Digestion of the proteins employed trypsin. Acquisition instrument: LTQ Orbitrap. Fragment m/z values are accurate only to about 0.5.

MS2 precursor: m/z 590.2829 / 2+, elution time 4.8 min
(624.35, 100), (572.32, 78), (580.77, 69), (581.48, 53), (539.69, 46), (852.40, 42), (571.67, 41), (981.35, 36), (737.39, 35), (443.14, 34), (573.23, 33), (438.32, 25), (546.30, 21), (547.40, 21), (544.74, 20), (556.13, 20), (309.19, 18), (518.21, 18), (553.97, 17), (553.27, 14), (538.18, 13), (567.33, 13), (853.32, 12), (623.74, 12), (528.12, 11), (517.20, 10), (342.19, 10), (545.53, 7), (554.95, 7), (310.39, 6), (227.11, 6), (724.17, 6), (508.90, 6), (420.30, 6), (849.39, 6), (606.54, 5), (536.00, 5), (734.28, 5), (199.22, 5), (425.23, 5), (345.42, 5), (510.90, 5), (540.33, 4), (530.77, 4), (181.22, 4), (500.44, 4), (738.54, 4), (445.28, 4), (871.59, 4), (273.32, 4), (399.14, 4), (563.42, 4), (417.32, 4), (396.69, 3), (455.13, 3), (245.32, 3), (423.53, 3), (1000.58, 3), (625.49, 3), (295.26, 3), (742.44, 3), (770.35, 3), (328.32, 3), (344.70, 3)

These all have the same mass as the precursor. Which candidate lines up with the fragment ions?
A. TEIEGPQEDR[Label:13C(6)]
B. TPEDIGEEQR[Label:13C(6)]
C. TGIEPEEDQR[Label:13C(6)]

Choice B (TPEDIGEEQR[Label:13C(6)]).

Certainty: very strong
What each peak is:
b2: 199.22
y2: 309.19
b3: 328.32
y3-H2O: 420.30
b4-H2O: 425.23
y3: 438.32
b4: 443.14
b5-H2O: 538.18
y9++: 539.69
b5: 556.13
y4: 567.33
parent-H2O++: 581.48
y5: 624.35
y5 M+1: 625.49
b7-H2O: 724.17
y6: 737.39
y6 M+1: 738.54
b7: 742.44
y7: 852.40
y8: 981.35